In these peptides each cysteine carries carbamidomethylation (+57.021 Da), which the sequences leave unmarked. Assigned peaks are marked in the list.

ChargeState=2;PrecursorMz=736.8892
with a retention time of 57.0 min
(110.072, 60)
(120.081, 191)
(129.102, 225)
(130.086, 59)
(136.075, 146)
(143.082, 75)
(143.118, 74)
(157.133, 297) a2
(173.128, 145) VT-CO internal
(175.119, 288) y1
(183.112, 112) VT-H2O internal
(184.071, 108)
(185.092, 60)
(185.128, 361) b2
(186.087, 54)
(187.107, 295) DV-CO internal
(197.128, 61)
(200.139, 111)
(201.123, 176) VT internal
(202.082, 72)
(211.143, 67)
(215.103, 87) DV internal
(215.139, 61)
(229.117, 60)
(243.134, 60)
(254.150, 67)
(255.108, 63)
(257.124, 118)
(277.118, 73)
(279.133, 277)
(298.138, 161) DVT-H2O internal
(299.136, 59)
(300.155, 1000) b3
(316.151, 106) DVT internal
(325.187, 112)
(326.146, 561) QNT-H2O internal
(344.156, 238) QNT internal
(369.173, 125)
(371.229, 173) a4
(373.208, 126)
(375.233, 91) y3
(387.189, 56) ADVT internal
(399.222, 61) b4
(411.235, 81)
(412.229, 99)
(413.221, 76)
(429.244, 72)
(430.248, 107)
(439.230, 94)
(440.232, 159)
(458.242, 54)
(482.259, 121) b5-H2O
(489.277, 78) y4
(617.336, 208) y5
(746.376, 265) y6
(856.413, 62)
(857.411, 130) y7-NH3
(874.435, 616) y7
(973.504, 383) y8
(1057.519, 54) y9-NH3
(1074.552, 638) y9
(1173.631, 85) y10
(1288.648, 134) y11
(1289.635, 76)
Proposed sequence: LADVTVQEQNTVR [near certain, 99%]
Calculated monoisotopic mass: 1471.7631 Da
Mass error: +0.5 ppm
Explained intensity: 67%
Bond coverage: 10 of 12
Protein match: Obscurin isoform X1 (obscnb, A0AC58ISB4)
Position in protein: 1934-1946
Neutral mass: 1471.764 Da
Order taken from the database: L1-A2, T11-V12

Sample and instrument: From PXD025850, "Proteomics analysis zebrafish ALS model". The biological source of the sample is Danio rerio. Larvae lysed, TCA/acetone precipitation, urea, DTT reduction, iodoacetamide alkylation, trypsin digestion, C18 ZipTip cleanup; Easy-nLC II nanoLC on C18 column coupled to Q Exactive, data-dependent top17, 140 min gradient. Protease for the digest: trypsin. Acquired on Q Exactive.